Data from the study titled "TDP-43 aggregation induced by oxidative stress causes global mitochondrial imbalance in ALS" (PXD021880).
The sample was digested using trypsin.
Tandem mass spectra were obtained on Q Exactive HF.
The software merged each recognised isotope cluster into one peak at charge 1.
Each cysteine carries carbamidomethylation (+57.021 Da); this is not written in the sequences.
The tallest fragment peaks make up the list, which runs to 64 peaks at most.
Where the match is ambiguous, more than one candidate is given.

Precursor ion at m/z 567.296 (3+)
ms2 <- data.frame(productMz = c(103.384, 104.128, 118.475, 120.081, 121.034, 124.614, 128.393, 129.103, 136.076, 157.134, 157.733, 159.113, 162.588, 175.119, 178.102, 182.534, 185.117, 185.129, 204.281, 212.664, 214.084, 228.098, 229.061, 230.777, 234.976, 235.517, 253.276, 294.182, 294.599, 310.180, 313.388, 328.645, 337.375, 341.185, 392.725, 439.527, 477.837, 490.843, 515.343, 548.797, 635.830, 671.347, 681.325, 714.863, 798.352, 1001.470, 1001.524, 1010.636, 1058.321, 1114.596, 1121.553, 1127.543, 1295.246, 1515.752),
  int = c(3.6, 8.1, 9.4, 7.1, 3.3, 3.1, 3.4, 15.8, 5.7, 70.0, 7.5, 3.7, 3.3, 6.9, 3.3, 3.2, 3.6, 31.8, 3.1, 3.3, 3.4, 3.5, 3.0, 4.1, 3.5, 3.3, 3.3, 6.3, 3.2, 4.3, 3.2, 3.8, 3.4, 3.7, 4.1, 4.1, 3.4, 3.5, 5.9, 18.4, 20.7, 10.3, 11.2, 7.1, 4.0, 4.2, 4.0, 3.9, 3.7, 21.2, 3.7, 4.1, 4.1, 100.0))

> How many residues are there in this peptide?
17 residues.

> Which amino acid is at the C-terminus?
The residue is arginine (R).

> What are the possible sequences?
- AISSASSPQSPGDALRR [secure]

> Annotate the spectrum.
157.134 (a(2)), 175.119 (y(1)), 185.129 (b(2)), 341.185 (b(4)-H2O), 392.725 (y(7)^2+), 515.343 (y(4)), 548.797 (y(10)^2+), 635.830 (y(12)^2+), 671.347 (y(13)^2+), 714.863 (y(14)^2+), 1515.752 (y(15))